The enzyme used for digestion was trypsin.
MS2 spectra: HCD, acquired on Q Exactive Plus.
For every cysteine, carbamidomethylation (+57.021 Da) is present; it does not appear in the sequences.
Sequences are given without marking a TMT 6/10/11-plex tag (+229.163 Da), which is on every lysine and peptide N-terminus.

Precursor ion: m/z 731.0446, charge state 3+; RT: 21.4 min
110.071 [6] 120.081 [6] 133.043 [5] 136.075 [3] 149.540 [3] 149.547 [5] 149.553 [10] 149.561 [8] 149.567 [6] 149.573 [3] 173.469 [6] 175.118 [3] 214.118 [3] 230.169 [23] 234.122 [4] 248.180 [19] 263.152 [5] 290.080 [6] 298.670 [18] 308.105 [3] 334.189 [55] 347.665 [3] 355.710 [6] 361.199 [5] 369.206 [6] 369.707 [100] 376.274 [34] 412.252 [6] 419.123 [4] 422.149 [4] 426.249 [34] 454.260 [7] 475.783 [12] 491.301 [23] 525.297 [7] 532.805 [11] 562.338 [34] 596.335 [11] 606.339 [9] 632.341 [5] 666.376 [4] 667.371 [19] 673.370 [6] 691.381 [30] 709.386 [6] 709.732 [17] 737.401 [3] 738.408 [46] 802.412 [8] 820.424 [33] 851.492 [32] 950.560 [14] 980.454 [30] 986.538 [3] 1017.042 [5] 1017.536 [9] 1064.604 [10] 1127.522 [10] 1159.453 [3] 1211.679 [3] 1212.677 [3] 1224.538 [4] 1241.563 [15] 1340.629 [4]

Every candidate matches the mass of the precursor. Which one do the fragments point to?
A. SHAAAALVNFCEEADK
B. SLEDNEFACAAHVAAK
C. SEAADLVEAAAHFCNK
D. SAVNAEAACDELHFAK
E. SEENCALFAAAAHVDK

SHAAAALVNFCEEADK, listed as A.

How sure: very high, 99%
Assignments:
369.707 → b6^2+
334.189 → b5^2+
738.408 → b6
562.338 → y3
376.274 → y1
426.249 → b7^2+
820.424 → y5
851.492 → b7
691.381 → y4
980.454 → y6
491.301 → y2
230.169 → cleaved tag
667.371 → b5
298.670 → b4^2+
1241.563 → y8
950.560 → b8
475.783 → b8^2+
596.335 → b4
532.805 → b9^2+
1127.522 → y7
1064.604 → b9
606.339 → b10^2+
802.412 → y5-H2O
525.297 → b3
454.260 → b2
673.370 → y4-H2O
120.081 → F immonium
290.080 → internal CE
110.071 → H immonium
263.152 → b3^2+
133.043 → C(cam) immonium
419.123 → internal CEE
1340.629 → y9
422.149 → internal NFC
1224.538 → y8-NH3
214.118 → internal VN
1212.677 → b10 iso1
1211.679 → b10
308.105 → internal FC